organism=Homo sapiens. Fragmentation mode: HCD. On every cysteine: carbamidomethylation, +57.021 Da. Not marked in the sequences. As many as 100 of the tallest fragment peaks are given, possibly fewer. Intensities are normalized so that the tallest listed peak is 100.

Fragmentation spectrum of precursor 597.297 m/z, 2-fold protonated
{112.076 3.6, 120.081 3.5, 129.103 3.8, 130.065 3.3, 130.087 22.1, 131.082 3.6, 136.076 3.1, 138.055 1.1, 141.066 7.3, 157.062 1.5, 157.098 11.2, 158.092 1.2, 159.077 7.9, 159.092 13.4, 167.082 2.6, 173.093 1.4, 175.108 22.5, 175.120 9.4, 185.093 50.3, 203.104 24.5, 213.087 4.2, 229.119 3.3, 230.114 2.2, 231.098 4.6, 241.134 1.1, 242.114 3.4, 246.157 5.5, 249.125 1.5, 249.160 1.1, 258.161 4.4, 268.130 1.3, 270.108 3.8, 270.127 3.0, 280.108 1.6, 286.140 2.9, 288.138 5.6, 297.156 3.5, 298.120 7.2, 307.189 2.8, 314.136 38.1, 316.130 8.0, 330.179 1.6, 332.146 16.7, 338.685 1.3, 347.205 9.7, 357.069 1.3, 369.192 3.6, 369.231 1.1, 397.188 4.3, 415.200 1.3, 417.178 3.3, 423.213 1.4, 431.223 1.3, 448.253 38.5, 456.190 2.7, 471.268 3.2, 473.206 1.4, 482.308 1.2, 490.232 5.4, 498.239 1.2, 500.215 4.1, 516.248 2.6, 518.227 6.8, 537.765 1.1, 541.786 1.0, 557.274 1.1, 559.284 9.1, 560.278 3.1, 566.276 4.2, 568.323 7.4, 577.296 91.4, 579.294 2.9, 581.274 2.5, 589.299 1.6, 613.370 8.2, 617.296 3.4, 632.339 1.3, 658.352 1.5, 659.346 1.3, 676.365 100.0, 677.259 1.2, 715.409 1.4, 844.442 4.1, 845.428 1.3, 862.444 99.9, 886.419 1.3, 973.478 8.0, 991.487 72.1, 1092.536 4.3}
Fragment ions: 175.120 -> y1 +R, 246.157 -> y2 +A, 347.205 -> y3 +T, 448.253 -> y4 +T, 577.296 -> y5 +E, 676.365 -> y6 +V, 338.685 -> y6^2, 862.444 -> y7 +W, 991.487 -> y8 +E, 1092.536 -> y9 +T, 203.104 -> b2 +TT, 332.146 -> b3 +E, 518.227 -> b4 +W, 617.296 -> b5 +V, 158.092 -> y1-17, 330.179 -> y3-17, 431.223 -> y4-17, 559.284 -> y5-18, 658.352 -> y6-18, 844.442 -> y7-18, 423.213 -> y7-17^2, 973.478 -> y8-18, 537.765 -> y9-18^2, 185.093 -> b2-18, 314.136 -> b3-18, 500.215 -> b4-18, 175.108 -> a2, 490.232 -> a4, 589.299 -> a5, 173.093 -> TA internal, 213.087 -> TE-18 internal, 229.119 -> VE internal, 231.098 -> TE internal, 298.120 -> EW-18 internal, 316.130 -> EW internal, 397.188 -> EWV-18 internal, 415.200 -> EWV internal, 417.178 -> TEW internal, 516.248 -> TEWV internal, 159.092 -> imm(W)
Best match: TTEWVETTAR (0.99)
Modified residues: none
Elemental formula: C51H80N14O19
Monoisotopic mass: 1192.5724 Da
Explained intensity: 80%
Backbone bonds with an ion: 9 of 9
Protein's organism: Homo sapiens
Measured neutral mass: 1192.579 Da